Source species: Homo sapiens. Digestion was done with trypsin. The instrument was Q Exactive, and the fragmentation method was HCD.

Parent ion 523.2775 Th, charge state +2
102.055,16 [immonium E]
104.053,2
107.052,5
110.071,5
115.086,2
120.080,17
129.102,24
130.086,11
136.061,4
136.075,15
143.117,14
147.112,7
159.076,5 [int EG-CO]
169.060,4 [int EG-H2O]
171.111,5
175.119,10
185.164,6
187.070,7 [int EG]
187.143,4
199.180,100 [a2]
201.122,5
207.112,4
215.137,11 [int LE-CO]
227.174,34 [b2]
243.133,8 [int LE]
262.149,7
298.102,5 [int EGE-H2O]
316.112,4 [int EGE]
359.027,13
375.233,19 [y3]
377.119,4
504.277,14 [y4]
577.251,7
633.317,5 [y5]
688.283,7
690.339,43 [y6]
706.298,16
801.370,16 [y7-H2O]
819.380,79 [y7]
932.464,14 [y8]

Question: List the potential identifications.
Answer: LLEGEESRI (near certain)

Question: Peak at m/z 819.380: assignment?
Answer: m/z 819.380 is assigned as y7, that is, the last 7 residues (EGEESRI), charge 1+.

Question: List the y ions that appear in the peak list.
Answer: y3, y4, y5, y6, y7 and y8.

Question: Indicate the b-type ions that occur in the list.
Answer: b2.

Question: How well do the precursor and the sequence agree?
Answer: Compared with the calculated m/z (523.2798), the error amounts to -4.5 ppm.